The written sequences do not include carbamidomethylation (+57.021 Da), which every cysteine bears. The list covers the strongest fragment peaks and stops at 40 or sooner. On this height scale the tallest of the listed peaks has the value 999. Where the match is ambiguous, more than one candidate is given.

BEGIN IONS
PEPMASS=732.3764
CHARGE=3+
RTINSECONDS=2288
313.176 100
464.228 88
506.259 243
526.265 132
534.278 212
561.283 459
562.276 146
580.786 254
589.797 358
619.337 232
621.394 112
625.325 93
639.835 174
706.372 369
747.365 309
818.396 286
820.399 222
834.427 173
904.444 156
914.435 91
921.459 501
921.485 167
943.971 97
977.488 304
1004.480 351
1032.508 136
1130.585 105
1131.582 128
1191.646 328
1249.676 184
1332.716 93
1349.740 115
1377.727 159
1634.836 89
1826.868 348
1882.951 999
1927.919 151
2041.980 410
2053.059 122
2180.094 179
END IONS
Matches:
  AAVAPVRPAQTEWAWPGMTR: 90%
Formula: C99H151N29O26S
Precursor error: -1.5 ppm
Cleavages seen: 8 of 19
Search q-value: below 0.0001
Species: Caulobacter vibrioides
Precursor neutral mass: 2194.107 Da
Order not shown by the fragments: P5-E12, G17-R20
What each peak is: 1882.951 [y16], 561.283 [y5], 1004.480 [y8], 1191.646 [b12], 747.365 [y6], 977.488 [y17^2+], 818.396 [y7], 1377.727 [b13], 2053.059 [y18], 1349.740 [a13], 1634.836 [b15], 464.228 [y4]
Likely also present: QIKQEFFEQVSQSITETR (3+, m/z 733.38): 506.259 [y4], 619.337 [y5], 706.372 [y6], 834.427 [y7], 921.459 [y8], 921.485 [b7]

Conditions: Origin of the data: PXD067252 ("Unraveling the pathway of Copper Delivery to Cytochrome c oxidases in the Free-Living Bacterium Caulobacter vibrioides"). Sampled organism(s): Caulobacter vibrioides NA1000. The proteins underwent trypsin digestion. Which instrument? timsTOF Pro.